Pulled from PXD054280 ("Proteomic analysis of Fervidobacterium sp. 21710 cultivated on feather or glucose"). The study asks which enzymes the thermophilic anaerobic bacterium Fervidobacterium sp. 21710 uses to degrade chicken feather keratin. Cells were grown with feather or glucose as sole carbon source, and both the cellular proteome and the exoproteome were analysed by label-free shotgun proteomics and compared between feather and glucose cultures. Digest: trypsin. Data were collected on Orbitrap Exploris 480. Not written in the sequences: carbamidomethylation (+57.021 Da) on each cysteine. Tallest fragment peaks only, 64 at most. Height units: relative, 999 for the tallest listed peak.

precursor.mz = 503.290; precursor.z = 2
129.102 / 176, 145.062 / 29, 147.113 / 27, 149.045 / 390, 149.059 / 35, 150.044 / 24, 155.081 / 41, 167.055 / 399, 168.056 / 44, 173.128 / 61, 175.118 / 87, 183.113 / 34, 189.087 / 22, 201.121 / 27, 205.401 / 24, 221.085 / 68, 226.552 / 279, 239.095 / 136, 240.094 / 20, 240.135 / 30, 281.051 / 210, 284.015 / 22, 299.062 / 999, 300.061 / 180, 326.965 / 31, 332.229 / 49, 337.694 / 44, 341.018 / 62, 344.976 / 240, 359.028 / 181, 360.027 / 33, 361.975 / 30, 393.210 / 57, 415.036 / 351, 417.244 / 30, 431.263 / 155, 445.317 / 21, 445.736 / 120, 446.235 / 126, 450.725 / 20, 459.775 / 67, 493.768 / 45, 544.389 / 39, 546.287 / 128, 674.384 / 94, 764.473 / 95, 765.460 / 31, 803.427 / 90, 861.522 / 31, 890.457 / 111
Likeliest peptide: SGPGYVIGKK (confidence 90%)
Modifications: none
Elemental formula: C46H76N12O13
Calculated mass: 1004.5655 Da
Bonds covered: 7 of 9
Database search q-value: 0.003
Neutral mass: 1004.565 Da
Residues whose order the peaks leave open: G4-Y5, G8-K9
Explained peaks: 129.102 y1-H2O | 145.062 b2 | 147.113 y1 | 332.229 y3 | 431.263 y8^2 | 445.317 y4 | 459.775 y9^2 | 544.389 y5 | 764.473 y7 | 861.522 y8